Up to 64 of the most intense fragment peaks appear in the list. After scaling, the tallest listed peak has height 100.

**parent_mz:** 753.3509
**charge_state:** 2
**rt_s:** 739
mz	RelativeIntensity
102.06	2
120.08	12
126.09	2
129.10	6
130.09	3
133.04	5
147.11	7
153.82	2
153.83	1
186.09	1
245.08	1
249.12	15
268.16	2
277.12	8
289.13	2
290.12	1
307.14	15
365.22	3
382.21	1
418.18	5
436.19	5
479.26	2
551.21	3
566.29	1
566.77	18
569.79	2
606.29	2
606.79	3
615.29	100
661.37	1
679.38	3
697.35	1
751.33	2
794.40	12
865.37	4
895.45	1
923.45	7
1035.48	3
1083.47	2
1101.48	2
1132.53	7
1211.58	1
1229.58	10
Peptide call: FEPPK(+42.01)NSIDEC(+57.02)K - 0.99
Mods: acetylation on K5 and carbamidomethylation on C11
Formula: C65H100N16O23S
Mass error: +0.3 ppm
Explained intensity: 89%
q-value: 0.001
Protein's organism: Streptomyces coelicolor
Observed mass: 1504.687 Da
Residues the ladder does not order: F1-E2, S7-I8
Labelled peaks: {"147.11": "y1 +K", "307.14": "y2 +C(+57.02)", "436.19": "y3 +E", "551.21": "y4 +D", "751.33": "y6 +SI", "865.37": "y7 +N", "1035.48": "y8 +K(+42.01)", "1132.53": "y9 +P", "566.77": "y9(2+)", "1229.58": "y10 +P", "615.29": "y10(2+)", "277.12": "b2 +FE", "129.10": "y1-18", "130.09": "y1-17", "289.13": "y2-18", "290.12": "y2-17", "418.18": "y3-18", "1211.58": "y10-18", "606.29": "y10-18(2+)", "606.79": "y10-17(2+)", "249.12": "a2", "245.08": "DE internal", "268.16": "PK(+42.01) internal", "365.22": "PPK(+42.01) internal", "382.21": "PK(+42.01)N internal", "479.26": "PPK(+42.01)N internal", "566.29": "PPK(+42.01)NS internal", "679.38": "PPK(+42.01)NSI internal", "697.35": "PK(+42.01)NSID internal", "102.06": "imm E", "120.08": "imm F", "126.09": "imm K(ac)-17", "133.04": "imm C(cam)"}

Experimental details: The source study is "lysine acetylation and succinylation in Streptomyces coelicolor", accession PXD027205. The biological source of the sample is Streptomyces coelicolor. The sample was digested using trypsin. Run on Q Exactive HF-X, fragmented with HCD.